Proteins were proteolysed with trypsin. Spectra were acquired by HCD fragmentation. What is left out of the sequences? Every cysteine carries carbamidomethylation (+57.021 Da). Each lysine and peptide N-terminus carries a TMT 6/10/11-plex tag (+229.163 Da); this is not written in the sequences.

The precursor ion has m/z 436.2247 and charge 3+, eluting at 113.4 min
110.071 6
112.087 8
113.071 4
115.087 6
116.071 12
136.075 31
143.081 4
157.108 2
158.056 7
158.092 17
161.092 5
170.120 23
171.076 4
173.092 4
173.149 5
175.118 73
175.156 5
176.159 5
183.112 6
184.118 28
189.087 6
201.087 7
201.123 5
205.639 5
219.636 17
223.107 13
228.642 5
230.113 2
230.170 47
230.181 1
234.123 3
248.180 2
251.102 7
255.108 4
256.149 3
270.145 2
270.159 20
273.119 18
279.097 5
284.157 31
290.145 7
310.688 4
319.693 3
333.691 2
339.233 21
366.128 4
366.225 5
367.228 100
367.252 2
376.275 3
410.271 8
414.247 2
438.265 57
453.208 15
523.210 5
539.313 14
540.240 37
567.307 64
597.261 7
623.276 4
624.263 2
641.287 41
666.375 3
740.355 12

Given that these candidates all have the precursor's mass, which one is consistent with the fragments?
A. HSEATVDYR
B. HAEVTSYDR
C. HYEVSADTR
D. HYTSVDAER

The answer is B.

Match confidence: 99%
Fragment matches: 175.118 (y1) | 290.145 (y2) | 453.208 (y3) | 540.240 (y4) | 641.287 (y5) | 740.355 (y6) | 367.228 (b1) | 184.118 (b1^2+) | 438.265 (b2) | 219.636 (b2^2+) | 567.307 (b3) | 284.157 (b3^2+) | 666.375 (b4) | 333.691 (b4^2+) | 157.108 (y1-18) | 158.092 (y1-17) | 273.119 (y2-17) | 523.210 (y4-17) | 623.276 (y5-18) | 624.263 (y5-17) | 339.233 (a1) | 410.271 (a2) | 539.313 (a3) | 161.092 (internal TS-28) | 171.076 (internal TS-18) | 173.092 (internal AE-28) | 183.112 (internal VT-18) | 189.087 (internal TS) | 201.087 (internal AE) | 201.123 (internal VT) | 223.107 (internal SY-28) | 251.102 (internal SY) | 279.097 (internal YD) | 366.128 (internal SYD) | 110.071 (imm H) | 112.087 (imm R-17) | 136.075 (imm Y) | 230.170 (tag ion)